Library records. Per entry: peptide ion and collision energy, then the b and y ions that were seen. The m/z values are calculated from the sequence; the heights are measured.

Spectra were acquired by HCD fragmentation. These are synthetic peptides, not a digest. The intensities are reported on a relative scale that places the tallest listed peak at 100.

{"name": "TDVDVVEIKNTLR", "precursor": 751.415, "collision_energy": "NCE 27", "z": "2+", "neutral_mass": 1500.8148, "msms": {"175.119": [12, "y1"], "217.082": [22, "b2"], "288.203": [2, "y2"], "316.150": [15, "b3"], "389.251": [6, "y3"], "431.177": [59, "b4"], "486.795": [10, "y8++"], "503.294": [24, "y4"], "530.246": [48, "b5"], "536.330": [32, "y9++"], "593.843": [30, "y10++"], "629.314": [14, "b6"], "631.389": [39, "y5"], "643.377": [66, "y11++"], "700.891": [10, "y12++"], "744.473": [40, "y6"], "758.357": [16, "b7"], "871.441": [6, "b8"], "873.515": [82, "y7"], "972.584": [100, "y8"], "1071.652": [20, "y9"], "1113.579": [1, "b10"], "1186.679": [25, "y10"], "1214.626": [1, "b11"], "1285.747": [5, "y11"], "1327.710": [2, "b12"]}}

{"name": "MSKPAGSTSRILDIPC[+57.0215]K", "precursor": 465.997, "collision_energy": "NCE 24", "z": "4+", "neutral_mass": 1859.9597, "msms": {"147.113": [8, "y1"], "202.602": [2, "y3++"], "219.080": [2, "b2"], "307.143": [1, "y2"], "373.199": [2, "y6++"], "404.196": [18, "y3"], "430.568": [1, "y11+++"], "444.228": [8, "b4"], "448.903": [3, "b13+++"], "449.575": [2, "y12+++"], "505.605": [21, "y14+++"], "517.280": [9, "y4"], "548.303": [18, "y15+++"], "551.308": [11, "y9++"], "558.795": [2, "b11++"], "572.292": [3, "b16+++"], "577.314": [100, "y16+++"], "601.832": [12, "y10++"], "615.337": [2, "b12++"], "632.307": [2, "y5"], "645.348": [8, "y11++"], "672.851": [16, "b13++"], "673.858": [9, "y12++"], "729.393": [5, "b14++"], "757.903": [57, "y14++"]}}

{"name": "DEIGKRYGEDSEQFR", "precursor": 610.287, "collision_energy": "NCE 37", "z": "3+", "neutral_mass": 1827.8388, "msms": {"175.119": [13, "y1"], "245.077": [36, "b2"], "322.187": [4, "y2"], "333.664": [1, "y5++"], "350.193": [1, "b6++"], "358.161": [1, "b3"], "450.246": [11, "y3"], "460.235": [1, "b8++"], "524.757": [1, "b9++"], "579.289": [5, "y4"], "582.270": [1, "b10++"], "643.792": [8, "y10++"], "666.321": [24, "y5"], "690.307": [1, "b12++"], "707.839": [10, "y11++"], "736.350": [100, "y12++"], "781.348": [8, "y6"], "792.892": [42, "y13++"], "857.413": [2, "y14++"], "910.390": [2, "y7"], "919.463": [4, "b8"], "967.412": [6, "y8"], "1048.506": [1, "b9"], "1130.475": [7, "y9"]}}

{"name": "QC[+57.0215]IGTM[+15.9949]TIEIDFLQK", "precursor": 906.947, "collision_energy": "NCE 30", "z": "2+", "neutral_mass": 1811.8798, "msms": {"147.113": [26, "y1"], "275.171": [19, "y2"], "289.096": [100, "b2"], "388.255": [26, "y3"], "402.181": [18, "b3"], "446.742": [24, "y7++"], "535.324": [36, "y4"], "650.351": [66, "y5"], "763.435": [26, "y6"], "892.477": [82, "y7"], "1106.609": [37, "y9"], "1411.714": [76, "y12"]}}

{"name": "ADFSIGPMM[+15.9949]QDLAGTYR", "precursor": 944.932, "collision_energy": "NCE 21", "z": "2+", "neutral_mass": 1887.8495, "msms": {"175.119": [6, "y1"], "334.140": [5, "b3"], "338.182": [7, "y2"], "421.172": [20, "b4"], "439.230": [4, "y3"], "496.251": [17, "y4"], "534.256": [20, "b5"], "567.289": [14, "y5"], "591.277": [13, "b6"], "649.797": [13, "y11++"], "678.308": [33, "y12++"], "680.373": [5, "y6"], "734.850": [29, "y13++"], "778.366": [24, "y14++"], "795.400": [7, "y7"], "851.900": [14, "y15++"], "923.458": [12, "y8"], "1094.464": [5, "b10"], "1298.587": [42, "y11"], "1355.608": [100, "y12"], "1468.692": [7, "y13"], "1551.682": [4, "b15"]}}

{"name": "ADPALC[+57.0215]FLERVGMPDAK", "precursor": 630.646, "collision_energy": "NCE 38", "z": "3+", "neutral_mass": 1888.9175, "msms": {"147.113": [57, "y1"], "187.071": [23, "b2"], "218.150": [100, "y2"], "284.124": [28, "b3"], "333.177": [5, "y3"], "355.161": [4, "b4"], "430.230": [52, "y4"], "558.298": [4, "y10++"], "618.292": [10, "y6"], "631.832": [16, "y11++"], "711.847": [28, "y12++"], "717.360": [4, "y7"], "768.389": [19, "y13++"], "803.908": [28, "y14++"], "873.461": [5, "y8"], "1002.504": [11, "y9"], "1115.588": [11, "y10"], "1262.656": [12, "y11"], "1422.687": [4, "y12"]}}

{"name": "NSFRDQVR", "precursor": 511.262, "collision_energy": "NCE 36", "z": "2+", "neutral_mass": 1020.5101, "msms": {"175.119": [100, "y1"], "202.082": [21, "b2"], "274.187": [12, "y2"], "310.643": [2, "b5++"], "337.191": [3, "y5++"], "349.151": [3, "b3"], "402.246": [75, "y3"], "410.725": [12, "y6++"], "454.241": [12, "y7++"], "505.252": [12, "b4"], "517.273": [61, "y4"], "620.279": [57, "b5"], "748.337": [41, "b6"], "847.406": [22, "b7"]}}

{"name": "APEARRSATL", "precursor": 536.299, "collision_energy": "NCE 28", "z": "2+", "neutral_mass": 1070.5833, "msms": {"132.102": [9, "y1"], "169.097": [13, "b2"], "233.150": [18, "y2"], "298.140": [6, "b3"], "341.193": [14, "b6++"], "384.709": [12, "b7++"], "387.733": [100, "y7++"], "420.228": [6, "b8++"], "452.254": [9, "y8++"], "470.752": [31, "b9++"], "500.780": [27, "y9++"], "525.278": [6, "b5"], "547.320": [7, "y5"]}}

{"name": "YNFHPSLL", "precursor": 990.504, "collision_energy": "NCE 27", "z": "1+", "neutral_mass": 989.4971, "msms": {"425.182": [3, "b3"], "429.271": [41, "y4"], "562.241": [100, "b4"], "566.330": [13, "y5"], "659.294": [4, "b5"], "713.398": [5, "y6"], "746.326": [9, "b6"], "859.410": [22, "b7"]}}

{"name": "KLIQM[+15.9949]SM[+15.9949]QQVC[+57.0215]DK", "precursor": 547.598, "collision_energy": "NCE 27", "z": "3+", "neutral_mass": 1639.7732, "msms": {"147.113": [12, "y1"], "242.186": [11, "b2"], "261.123": [3, "y4++"], "262.140": [22, "y2"], "315.686": [16, "b5++"], "325.152": [3, "y5++"], "355.270": [43, "b3"], "359.202": [13, "b6++"], "389.182": [9, "y6++"], "422.170": [70, "y3"], "432.720": [12, "b7++"], "462.699": [12, "y7++"], "483.329": [23, "b4"], "496.749": [21, "b8++"], "506.215": [10, "y8++"], "521.239": [100, "y4"], "560.778": [23, "b9++"], "579.733": [16, "y9++"], "610.312": [7, "b10++"], "630.364": [19, "b5"], "643.762": [20, "y10++"], "649.297": [54, "y5"], "690.328": [1, "b11++"], "700.304": [5, "y11++"], "717.396": [26, "b6"], "747.841": [2, "b12++"], "756.846": [4, "y12++"], "777.356": [58, "y6"], "864.432": [23, "b7"], "924.391": [8, "y7"], "992.490": [7, "b8"], "1011.423": [9, "y8"], "1120.549": [3, "b9"], "1158.459": [2, "y9"], "1219.617": [1, "b10"]}}

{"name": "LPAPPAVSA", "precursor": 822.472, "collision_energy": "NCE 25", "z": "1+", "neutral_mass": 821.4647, "msms": {"211.144": [2, "b2"], "282.181": [1, "b3"], "379.234": [7, "b4"], "444.245": [2, "y5"], "476.287": [1, "b5"], "541.298": [100, "y6"], "547.324": [9, "b6"], "612.335": [10, "y7"], "646.392": [40, "b7"], "709.388": [7, "y8"], "733.424": [9, "b8"]}}

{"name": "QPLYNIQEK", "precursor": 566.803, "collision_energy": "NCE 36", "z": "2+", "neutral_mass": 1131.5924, "msms": {"147.113": [60, "y1"], "226.119": [2, "b2"], "259.153": [4, "y4++"], "276.155": [53, "y2"], "404.214": [51, "y3"], "502.774": [2, "y8++"], "517.298": [54, "y4"], "616.309": [2, "b5"], "631.341": [100, "y5"], "794.404": [82, "y6"], "907.488": [45, "y7"], "986.494": [10, "b8"], "1004.541": [2, "y8"]}}

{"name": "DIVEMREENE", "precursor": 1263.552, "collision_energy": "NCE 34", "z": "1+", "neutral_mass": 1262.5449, "msms": {"229.118": [41, "b2"], "262.103": [4, "y2"], "328.187": [26, "b3"], "391.146": [2, "y3"], "457.229": [38, "b4"], "520.189": [3, "y4"], "588.270": [6, "b5"], "676.290": [9, "y5"], "744.371": [25, "b6"], "807.330": [100, "y6"], "873.413": [11, "b7"], "936.373": [5, "y7"], "1002.456": [30, "b8"], "1035.441": [6, "y8"], "1116.499": [16, "b9"], "1148.525": [83, "y9"]}}

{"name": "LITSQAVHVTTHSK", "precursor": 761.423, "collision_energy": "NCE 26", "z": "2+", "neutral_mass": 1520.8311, "msms": {"227.175": [25, "b2"], "234.145": [31, "y2"], "371.204": [25, "y3"], "472.251": [15, "y4"], "573.299": [33, "y5"], "597.815": [23, "y11++"], "614.351": [13, "b6"], "648.339": [100, "y12++"], "672.367": [14, "y6"], "688.370": [21, "b13++"], "704.881": [17, "y13++"], "809.426": [41, "y7"], "850.478": [18, "b8"], "908.495": [31, "y8"], "949.547": [20, "b9"], "979.532": [28, "y9"], "1050.594": [15, "b10"], "1194.623": [17, "y11"], "1295.670": [31, "y12"]}}